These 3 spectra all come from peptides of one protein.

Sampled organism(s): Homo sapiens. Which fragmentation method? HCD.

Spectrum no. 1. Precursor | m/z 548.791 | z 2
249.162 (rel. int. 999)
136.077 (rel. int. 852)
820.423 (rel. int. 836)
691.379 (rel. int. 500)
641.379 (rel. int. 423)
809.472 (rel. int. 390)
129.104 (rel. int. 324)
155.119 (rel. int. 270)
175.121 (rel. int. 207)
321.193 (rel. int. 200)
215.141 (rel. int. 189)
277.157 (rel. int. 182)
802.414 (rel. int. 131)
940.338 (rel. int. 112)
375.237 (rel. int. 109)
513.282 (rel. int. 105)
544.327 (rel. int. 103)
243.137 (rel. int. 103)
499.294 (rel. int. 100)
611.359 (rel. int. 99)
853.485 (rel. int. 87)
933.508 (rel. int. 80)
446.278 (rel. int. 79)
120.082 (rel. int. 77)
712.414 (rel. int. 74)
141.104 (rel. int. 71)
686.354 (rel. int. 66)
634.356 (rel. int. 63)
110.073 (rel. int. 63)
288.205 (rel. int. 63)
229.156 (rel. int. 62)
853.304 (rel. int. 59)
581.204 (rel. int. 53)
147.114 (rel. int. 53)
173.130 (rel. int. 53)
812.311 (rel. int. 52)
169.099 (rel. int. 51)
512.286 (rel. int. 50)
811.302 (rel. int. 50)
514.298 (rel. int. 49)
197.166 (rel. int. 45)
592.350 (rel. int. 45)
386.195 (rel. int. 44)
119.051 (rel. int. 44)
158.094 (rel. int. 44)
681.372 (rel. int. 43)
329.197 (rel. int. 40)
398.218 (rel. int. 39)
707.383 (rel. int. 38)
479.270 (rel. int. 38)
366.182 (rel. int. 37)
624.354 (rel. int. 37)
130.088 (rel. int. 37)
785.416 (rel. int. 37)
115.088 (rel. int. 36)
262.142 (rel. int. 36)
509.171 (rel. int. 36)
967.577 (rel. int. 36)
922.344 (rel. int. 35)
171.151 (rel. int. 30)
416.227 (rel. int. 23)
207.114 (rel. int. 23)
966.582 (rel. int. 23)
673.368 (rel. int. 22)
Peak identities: y(1) +R = 175.121, y(2) +L = 288.205, y(3) +S = 375.237, y(4) +A = 446.278, y(6) +ST = 634.356, y(7) +G = 691.379, y(8) +E = 820.423, y(9) +L = 933.508, b(2) +YL = 277.157, y(1)-NH3 = 158.094, y(7)-H2O = 673.368, y(8)-H2O = 802.414, a(2) = 249.162, internal-LE-CO = 215.141, internal-LE = 243.137, immonium Y = 136.077
What it could be:
  YLEGSTASLR, 99%

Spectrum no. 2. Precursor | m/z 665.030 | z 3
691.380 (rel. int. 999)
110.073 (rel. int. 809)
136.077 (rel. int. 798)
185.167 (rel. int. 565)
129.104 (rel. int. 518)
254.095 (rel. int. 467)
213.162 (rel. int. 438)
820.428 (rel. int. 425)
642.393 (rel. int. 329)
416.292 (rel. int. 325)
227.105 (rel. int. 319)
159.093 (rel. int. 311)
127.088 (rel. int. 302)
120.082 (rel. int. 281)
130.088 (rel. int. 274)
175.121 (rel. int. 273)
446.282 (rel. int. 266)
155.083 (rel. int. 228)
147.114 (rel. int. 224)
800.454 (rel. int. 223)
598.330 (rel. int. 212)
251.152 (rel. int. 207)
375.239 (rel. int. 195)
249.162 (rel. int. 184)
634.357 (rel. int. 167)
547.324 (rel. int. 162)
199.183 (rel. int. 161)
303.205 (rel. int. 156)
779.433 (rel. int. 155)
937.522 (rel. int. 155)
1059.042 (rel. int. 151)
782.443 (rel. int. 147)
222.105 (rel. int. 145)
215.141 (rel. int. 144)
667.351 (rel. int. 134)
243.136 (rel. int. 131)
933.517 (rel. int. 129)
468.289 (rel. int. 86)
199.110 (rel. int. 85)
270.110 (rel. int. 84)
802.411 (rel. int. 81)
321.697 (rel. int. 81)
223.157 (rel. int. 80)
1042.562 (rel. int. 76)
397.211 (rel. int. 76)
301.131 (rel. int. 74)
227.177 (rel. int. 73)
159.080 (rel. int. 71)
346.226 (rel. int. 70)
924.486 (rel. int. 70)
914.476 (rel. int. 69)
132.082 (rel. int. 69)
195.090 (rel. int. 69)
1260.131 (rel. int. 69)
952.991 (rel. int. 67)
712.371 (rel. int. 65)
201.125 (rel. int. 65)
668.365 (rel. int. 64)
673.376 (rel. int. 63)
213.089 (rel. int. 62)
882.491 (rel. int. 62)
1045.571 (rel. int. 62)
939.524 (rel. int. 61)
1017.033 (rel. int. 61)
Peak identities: y(1) +R = 175.121, y(3) +SL = 375.239, y(4) +A = 446.282, y(5) +T = 547.324, y(6) +S = 634.357, y(7) +G = 691.380, y(8) +E = 820.428, y(9) +L = 933.517, b(2) +LV = 213.162, b(6) = 598.330, y(7)-H2O = 673.376, y(8)-H2O = 802.411, b(10)-H2O = 1042.562, a(2) = 185.167, immonium Y = 136.077
What it could be:
  LVAAQDLVSYLEGSTASLR, 99%

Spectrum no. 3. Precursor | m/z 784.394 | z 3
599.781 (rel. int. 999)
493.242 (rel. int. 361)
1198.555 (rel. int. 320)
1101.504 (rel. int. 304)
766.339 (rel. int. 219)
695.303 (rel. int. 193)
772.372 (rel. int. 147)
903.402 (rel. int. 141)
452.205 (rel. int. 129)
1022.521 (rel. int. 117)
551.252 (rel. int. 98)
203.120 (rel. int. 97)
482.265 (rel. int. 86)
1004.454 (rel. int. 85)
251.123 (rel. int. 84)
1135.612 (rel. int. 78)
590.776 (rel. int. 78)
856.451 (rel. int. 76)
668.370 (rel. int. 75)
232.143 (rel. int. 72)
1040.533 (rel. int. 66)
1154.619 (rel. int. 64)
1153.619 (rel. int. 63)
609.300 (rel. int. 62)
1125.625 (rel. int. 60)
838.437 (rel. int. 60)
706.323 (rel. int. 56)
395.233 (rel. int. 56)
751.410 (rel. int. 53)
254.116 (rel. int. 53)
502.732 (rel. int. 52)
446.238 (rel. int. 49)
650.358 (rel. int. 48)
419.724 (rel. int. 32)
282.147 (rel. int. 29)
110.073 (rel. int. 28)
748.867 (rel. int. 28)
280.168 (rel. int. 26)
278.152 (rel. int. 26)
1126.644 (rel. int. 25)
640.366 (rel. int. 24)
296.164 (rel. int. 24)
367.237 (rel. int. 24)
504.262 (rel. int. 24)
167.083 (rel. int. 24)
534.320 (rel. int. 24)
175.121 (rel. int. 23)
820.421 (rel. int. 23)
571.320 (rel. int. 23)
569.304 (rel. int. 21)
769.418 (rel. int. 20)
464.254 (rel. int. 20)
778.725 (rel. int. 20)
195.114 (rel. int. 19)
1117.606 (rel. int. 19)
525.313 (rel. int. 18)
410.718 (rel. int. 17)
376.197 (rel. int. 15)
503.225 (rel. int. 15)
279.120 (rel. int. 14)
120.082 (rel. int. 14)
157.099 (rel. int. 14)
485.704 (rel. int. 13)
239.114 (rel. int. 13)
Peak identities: y(1) +R = 175.121, y(5) = 493.242, y(7) +SD = 695.303, y(8) +A = 766.339, y(9) +H = 903.402, y(9) 2+ = 452.205, y(10) +T = 1004.454, y(10) 2+ = 502.732, y(11) +P = 1101.504, y(11) 2+ = 551.252, y(12) +P = 1198.555, y(12) 2+ = 599.781, b(2) +PP = 195.114, b(3) +S = 282.147, b(4) +L = 395.233, b(5) +S = 482.265, b(6) +S = 569.304, b(7) +V = 668.370, b(8) +T = 769.418, b(9) +S = 856.451, b(11) +PS = 1040.533, b(12) +L = 1153.619, y(12)-H2O 2+ = 590.776, b(5)-H2O = 464.254, b(7)-H2O = 650.358, b(8)-H2O = 751.410, b(9)-H2O = 838.437, b(11)-H2O = 1022.521, b(12)-H2O = 1135.612, a(4) = 367.237, a(12) = 1125.625, p-NH3 3+ = 778.725, internal-TH = 239.114, internal-PPT-H2O = 278.152, internal-PPT = 296.164, internal-PPTHA = 504.262, immonium H = 110.073, b(12) 13C = 1154.619
What it could be:
  PPSLSSVTSPSLPPTHASDSGSSR, 99%

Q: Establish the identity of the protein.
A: Toll/interleukin-1 receptor domain-containing adapter protein (TIRAP, P58753).

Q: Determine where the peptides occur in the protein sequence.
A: PPSLSSVTSPSLPPTHASDSGSSR (58-81), LVAAQDLVSYLEGSTASLR (97-115), YLEGSTASLR (106-115).

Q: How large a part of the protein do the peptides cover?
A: 43/221 residues (19%).